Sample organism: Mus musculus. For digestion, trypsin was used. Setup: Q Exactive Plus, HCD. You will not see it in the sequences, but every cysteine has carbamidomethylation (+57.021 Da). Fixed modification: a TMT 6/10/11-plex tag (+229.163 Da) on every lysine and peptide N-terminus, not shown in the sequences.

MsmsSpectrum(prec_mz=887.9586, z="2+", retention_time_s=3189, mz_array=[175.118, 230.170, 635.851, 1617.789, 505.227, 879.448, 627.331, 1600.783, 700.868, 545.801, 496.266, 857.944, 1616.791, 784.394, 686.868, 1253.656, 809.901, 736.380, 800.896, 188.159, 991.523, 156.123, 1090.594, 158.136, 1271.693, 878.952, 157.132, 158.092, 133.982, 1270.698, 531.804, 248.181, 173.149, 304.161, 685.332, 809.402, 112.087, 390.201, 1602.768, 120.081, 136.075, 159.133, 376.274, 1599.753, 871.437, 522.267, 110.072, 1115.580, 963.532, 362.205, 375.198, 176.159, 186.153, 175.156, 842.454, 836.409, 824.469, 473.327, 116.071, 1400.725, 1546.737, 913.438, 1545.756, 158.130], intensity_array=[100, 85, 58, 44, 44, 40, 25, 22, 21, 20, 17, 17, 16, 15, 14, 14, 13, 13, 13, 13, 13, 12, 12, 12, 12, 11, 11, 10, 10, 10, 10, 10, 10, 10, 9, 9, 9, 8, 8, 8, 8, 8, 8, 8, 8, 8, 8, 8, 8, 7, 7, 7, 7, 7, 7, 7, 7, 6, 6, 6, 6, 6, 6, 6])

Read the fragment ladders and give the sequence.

Given a precursor m/z of 887.9586 and a charge of 2+, the neutral mass equals 1773.903 Da.

y ions: C-terminus first, starting mass water plus a proton (19.018):
y1 175.118: +156.100 = R
y2 304.161: +129.043 = E
y3 375.198: +71.037 = A
y4 522.267: +147.069 = F
y5 685.332: +163.065 = Y
y6 784.394: +99.062 = V
y7 913.438: +129.044 = E
y8 1270.698: +357.260 = K(+229.16)
How far from the last y ion to MH+? 504.21 = a gap that fits C(+57.02) + D, after taking off the terminal +229.16 (order open)

Stepping through the b ions from the N-terminus, beginning from a proton (1.007):
b1 390.201: +389.194 = C(+57.02) with the terminal +229.16
b2 505.227: +115.026 = D
b4 991.523: +486.296 = a gap that fits E + K(+229.16) (order open)
b5 1090.594: +99.071 = V
b6 1253.656: +163.062 = Y
b7 1400.725: +147.069 = F
Step from the last b ion to MH+ less water: 356.17 = a gap (residues unknown)

Result: CDKEVYFAER, 1773.913 Da (calculated).

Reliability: 0.99
Annotated peaks:
112.087 → immonium R-NH3
120.081 → immonium F
136.075 → immonium Y
158.092 → y1-NH3
175.118 → y1
230.170 → intact tag
304.161 → y2
362.205 → a1
375.198 → y3
390.201 → b1
505.227 → b2
522.267 → y4
545.801 → b5²⁺
627.331 → b6²⁺
635.851 → y8²⁺
685.332 → y5
700.868 → b7²⁺
736.380 → b8²⁺
784.394 → y6
878.952 → parent-H2O²⁺
879.448 → parent-NH3²⁺
913.438 → y7
963.532 → a4
991.523 → b4
1090.594 → b5
1253.656 → b6
1270.698 → y8
1271.693 → y8 13C
1400.725 → b7